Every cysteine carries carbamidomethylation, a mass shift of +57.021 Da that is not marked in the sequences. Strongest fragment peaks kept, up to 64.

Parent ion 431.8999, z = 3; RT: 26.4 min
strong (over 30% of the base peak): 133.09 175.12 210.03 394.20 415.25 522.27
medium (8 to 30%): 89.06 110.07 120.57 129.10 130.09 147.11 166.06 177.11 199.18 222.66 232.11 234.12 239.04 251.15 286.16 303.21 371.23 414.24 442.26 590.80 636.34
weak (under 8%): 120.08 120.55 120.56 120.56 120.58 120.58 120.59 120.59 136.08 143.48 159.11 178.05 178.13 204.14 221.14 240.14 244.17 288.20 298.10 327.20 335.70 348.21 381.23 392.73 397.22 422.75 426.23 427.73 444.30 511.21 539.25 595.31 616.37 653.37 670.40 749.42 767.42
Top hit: IHCVNPEIRR
ID confidence: very strong, 99%
Also possible: none close
Modifications: only the fixed ones
Monoisotopic mass: 1292.6772 Da
Bond coverage: 7 of 9
Protein match: Chromosome condensation protein dpy-27 (dpy-27, P48996)
Measured neutral mass: 1292.678 Da
Fragment matches:
m/z 522.27: y8++
m/z 394.20: y9+++
m/z 175.12: y1+
m/z 110.07: immonium H
m/z 590.80: y9++
m/z 251.15: b2+
m/z 222.66: y3++
m/z 442.26: y7++
m/z 335.70: y5++
m/z 653.37: y5-NH3+
m/z 767.42: y6-NH3+
m/z 670.40: y5+
m/z 511.21: internal HCVN
m/z 392.73: y6++
m/z 444.30: y3+

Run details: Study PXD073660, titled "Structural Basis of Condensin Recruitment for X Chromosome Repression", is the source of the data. Organism(s): Caenorhabditis elegans. Sample details: treatment: BS3 cross-linking; dose: 0.5 mM BS3; extract: in-gel trypsin digest of cross-linked bands. The enzyme used for digestion was trypsin. What were the spectra measured on? Orbitrap Ascend.